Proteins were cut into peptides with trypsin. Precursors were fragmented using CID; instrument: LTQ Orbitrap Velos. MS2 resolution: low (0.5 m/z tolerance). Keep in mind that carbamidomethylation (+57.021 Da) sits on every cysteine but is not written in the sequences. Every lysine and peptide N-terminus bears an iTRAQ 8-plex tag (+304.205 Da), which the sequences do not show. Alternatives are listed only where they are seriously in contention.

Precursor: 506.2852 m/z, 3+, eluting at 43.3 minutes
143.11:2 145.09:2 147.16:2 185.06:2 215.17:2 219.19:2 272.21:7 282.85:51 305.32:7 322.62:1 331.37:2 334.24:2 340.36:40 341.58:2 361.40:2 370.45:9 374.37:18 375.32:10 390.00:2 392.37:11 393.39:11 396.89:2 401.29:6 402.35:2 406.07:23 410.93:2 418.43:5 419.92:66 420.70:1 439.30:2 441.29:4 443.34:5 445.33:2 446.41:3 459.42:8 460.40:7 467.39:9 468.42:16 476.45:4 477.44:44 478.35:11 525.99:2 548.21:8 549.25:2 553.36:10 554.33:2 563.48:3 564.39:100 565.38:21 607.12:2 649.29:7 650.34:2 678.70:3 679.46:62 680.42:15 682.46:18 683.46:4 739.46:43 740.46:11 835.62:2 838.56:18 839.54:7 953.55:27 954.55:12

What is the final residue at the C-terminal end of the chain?
Residue: lysine (K).

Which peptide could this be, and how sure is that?
* TFEGVDP(ox)K	90%

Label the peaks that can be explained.
282.85 = y2^2 | 340.36 = y3^2 | 370.45 = b4^2 | 390.00 = y4^2 | 410.93 = b5-H2O^2 | 418.43 = y5^2 | 419.92 = b5^2 | 468.42 = b6-H2O^2 | 477.44 = b6^2 | 553.36 = b2 | 554.33 = b2 13C | 564.39 = y2 | 565.38 = y2 13C | 679.46 = y3 | 680.42 = y3 13C | 682.46 = b3 | 683.46 = b3 13C | 739.46 = b4 | 740.46 = b4 13C | 835.62 = y5 | 838.56 = b5 | 839.54 = b5 13C | 953.55 = b6 | 954.55 = b6 13C

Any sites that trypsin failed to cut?
The peptide contains none.

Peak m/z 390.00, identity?
The annotation at m/z 390.00 is y4^2, which stands for the last 4 residues (VDPK), charge 2+.

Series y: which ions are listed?
y2, y3, y4 and y5.

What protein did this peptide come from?
Rab GDP dissociation inhibitor beta (Gdi2, P50399, Rattus norvegicus), residues 157 to 164.